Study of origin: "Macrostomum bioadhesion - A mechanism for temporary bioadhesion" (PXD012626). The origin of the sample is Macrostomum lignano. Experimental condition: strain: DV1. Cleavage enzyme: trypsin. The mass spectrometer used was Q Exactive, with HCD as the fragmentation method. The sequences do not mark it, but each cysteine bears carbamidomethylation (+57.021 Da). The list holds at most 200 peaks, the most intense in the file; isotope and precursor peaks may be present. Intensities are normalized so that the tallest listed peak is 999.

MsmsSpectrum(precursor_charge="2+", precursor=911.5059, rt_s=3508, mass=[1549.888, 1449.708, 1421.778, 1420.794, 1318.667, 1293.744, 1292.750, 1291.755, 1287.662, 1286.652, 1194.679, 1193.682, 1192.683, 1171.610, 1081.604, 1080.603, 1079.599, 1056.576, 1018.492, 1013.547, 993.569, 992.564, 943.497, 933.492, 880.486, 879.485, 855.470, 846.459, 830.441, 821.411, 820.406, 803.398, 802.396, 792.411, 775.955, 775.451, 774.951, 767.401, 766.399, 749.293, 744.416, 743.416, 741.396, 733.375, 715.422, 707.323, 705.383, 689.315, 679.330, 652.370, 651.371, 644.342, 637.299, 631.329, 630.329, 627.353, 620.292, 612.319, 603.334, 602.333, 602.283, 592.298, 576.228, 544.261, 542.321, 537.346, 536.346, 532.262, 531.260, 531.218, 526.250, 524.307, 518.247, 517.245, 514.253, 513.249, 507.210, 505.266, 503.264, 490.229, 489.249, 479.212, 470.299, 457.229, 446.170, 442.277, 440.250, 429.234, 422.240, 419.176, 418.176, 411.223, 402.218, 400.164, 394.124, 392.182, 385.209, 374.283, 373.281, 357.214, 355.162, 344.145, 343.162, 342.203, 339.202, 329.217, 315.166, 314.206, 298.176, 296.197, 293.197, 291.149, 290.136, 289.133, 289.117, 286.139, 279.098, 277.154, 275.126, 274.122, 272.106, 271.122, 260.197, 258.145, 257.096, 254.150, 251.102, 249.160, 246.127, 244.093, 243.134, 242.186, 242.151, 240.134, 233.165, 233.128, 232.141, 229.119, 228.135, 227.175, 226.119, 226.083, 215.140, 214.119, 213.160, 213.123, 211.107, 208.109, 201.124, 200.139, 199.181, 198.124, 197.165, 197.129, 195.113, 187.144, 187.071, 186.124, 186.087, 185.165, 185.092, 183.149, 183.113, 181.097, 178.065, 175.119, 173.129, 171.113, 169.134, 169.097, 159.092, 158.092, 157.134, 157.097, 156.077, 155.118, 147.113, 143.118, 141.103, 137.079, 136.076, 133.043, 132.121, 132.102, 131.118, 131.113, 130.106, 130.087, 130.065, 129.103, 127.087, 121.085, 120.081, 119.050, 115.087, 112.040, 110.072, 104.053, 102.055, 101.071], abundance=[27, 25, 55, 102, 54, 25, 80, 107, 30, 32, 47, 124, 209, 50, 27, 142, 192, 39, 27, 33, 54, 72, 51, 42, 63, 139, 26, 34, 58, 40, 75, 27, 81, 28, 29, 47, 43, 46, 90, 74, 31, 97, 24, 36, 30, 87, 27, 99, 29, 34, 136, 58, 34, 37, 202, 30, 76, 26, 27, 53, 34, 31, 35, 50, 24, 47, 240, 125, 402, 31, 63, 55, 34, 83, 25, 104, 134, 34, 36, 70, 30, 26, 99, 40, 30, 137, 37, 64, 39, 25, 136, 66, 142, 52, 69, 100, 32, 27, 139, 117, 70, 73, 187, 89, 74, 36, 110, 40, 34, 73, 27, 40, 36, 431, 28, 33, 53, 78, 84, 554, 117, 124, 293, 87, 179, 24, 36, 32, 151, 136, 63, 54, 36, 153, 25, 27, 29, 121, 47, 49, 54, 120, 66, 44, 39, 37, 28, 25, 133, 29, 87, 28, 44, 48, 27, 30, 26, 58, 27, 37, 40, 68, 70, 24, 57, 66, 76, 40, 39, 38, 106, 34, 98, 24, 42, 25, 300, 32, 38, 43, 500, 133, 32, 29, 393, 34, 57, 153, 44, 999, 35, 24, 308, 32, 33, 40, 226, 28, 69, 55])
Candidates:
1. ICKEVLSLLDDYLIK 0.99
Error: +0.8 ppm
Explained intensity: 52%
Observed mass: 1820.997 Da
Order not shown by the fragments: I1-C2
Fragment assignments:
y1-H2O	129.103
b2	274.122
immonium Y	136.076
b4	531.260
y1	147.113
y2	260.197
y4	536.346
y10	1192.683
b5	630.329
y9	1079.599
y1-NH3	130.087
a2	246.127
b3	402.218
y9 M+1	1080.603
y3	373.281
y7	879.485
y5	651.371
int(CKE)	418.176
int(LDDY)	507.210
immonium C(cam)	133.043
b4 M+1	532.262
y10 M+1	1193.682
int(KEV)	357.214
y11	1291.755
b4-H2O	513.249
y12	1420.794
int(DYL)	392.182
int(KEVL)	470.299
b6	743.416
y6	766.399
int(EVL)	342.203
b2 M+1	275.126
int(CKEV)	517.245
y11 M+1	1292.750
int(KEV-H2O)	339.202
int(LSL-H2O)	296.197
int(LDD)	344.145
y8	992.564
int(DDY)	394.124
immonium E	102.055
int(EVLS)	429.234
y7 M+1	880.486
b7	830.441
y1-H2O M+1	130.106
y8 M+1	993.569
y2-H2O	242.186
a5	602.333
int(CKE-H2O)	400.164
y13^2+ M+1	775.451
y4 M+1	537.346
y10 M+2	1194.679
y6 M+1	767.401
immonium Y M+1	137.079
y13^2+	774.951
int(LSL)	314.206
int(LLDD)	457.229
b5 M+1	631.329
a4	503.264
int(CKEV) M+1	518.247
int(DYLI)	505.266
y5 M+1	652.370
y14-NH3^2+	846.459
b6 M+1	744.416
a6	715.422
y13^2+ M+2	775.955
y3 M+1	374.283
a5 M+1	603.334
y9 M+2	1081.604
b5-H2O	612.319
b4-H2O M+1	514.253
y11 M+2	1293.744
int(CKE) M+1	419.176